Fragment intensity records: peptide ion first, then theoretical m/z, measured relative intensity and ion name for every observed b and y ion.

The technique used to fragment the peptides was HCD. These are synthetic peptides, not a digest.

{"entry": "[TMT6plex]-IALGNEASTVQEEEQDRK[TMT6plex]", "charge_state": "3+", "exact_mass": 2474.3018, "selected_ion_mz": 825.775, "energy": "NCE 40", "mzs": [266.692, 343.254, 376.276, 388.235, 414.291, 452.756, 517.277, 527.375, 532.377, 581.799, 584.397, 645.828, 647.404, 695.362, 698.440, 775.462, 789.402, 824.921, 827.482, 898.520, 904.505, 946.463, 974.974, 985.552, 1031.516, 1033.548, 1067.035, 1086.599, 1162.590, 1185.668, 1290.649, 1313.726, 1389.717, 1490.765, 1577.797, 1648.834, 1777.877], "intensities": [45, 100, 60, 12, 100, 15, 14, 51, 47, 2, 34, 7, 5, 5, 52, 11, 4, 7, 44, 19, 13, 2, 8, 14, 6, 15, 6, 11, 13, 3, 16, 3, 11, 7, 11, 4, 2], "assignment": ["y2++", "b1", "y1", "y4++", "b2", "y5++", "y6++", "b3", "y2", "y7++", "b4", "y8++", "y3", "y9++", "b5", "y4", "y11++", "y12++", "b6", "b7", "y5", "y14++", "y15++", "b8", "y16++", "y6", "y17++", "b9", "y7", "b10", "y8", "b11", "y9", "y10", "y11", "y12", "y13"]}

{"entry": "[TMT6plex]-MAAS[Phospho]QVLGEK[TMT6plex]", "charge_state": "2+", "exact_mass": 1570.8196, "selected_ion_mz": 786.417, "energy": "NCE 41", "mzs": [361.211, 376.276, 432.248, 503.285, 505.318, 562.340, 675.424, 774.492, 902.551], "intensities": [100, 70, 65, 26, 10, 38, 27, 7, 2], "assignment": ["b1", "y1", "b2", "b3", "y2", "y3", "y4", "y5", "y6"]}

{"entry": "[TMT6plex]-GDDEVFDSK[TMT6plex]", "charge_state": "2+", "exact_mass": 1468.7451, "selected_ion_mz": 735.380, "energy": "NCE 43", "mzs": [287.192, 376.276, 402.219, 463.308, 517.246, 578.335, 646.288, 725.403, 745.357, 824.472, 892.425, 953.514, 1007.452, 1068.541, 1094.484], "intensities": [11, 17, 39, 64, 100, 12, 64, 12, 16, 5, 8, 4, 20, 2, 2], "assignment": ["b1", "y1", "b2", "y2", "b3", "y3", "b4", "y4", "b5", "y5", "b6", "y6", "b7", "y7", "b8"]}

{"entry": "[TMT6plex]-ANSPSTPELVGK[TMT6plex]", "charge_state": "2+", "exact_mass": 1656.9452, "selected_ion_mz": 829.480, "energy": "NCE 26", "mzs": [301.207, 376.276, 415.250, 433.297, 502.282, 532.366, 578.842, 645.450, 686.367, 774.492, 787.415, 871.545, 972.593, 1013.510, 1059.625, 1126.594, 1156.677, 1225.663, 1243.710, 1282.684, 1357.752], "intensities": [48, 26, 42, 99, 100, 30, 8, 27, 13, 5, 74, 83, 7, 18, 5, 13, 40, 23, 9, 6, 8], "assignment": ["b1", "y1", "b2", "y2", "b3", "y3", "y9++", "y4", "b5", "y5", "b6", "y6", "y7", "b8", "y8", "b9", "y9", "b10", "y10", "b11", "y11"]}